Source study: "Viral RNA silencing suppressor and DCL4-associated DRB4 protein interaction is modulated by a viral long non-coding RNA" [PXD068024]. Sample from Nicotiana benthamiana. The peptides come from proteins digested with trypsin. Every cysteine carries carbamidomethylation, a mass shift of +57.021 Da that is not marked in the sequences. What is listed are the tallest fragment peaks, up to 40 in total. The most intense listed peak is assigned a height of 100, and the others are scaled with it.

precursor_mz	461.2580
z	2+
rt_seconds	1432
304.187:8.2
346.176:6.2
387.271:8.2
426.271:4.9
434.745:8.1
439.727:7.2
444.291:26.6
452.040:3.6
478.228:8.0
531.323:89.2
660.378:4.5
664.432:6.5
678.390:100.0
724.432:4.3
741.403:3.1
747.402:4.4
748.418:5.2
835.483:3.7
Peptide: SGVFSGVIR
Conf.: firm
PTMs: none
Molecular formula: C41H68N12O12
Calculated monoisotopic mass: 920.5080 Da
Mass error: -7.1 ppm
Intensity explained: 80%
Bond coverage: 5 of 8
Order taken from the database: S1-V3, V7-I8
Peak assignments: 387.271 y3 | 444.291 y4 | 531.323 y5 | 678.390 y6 | 478.228 b5 | 747.402 b8 | 660.378 y6-H2O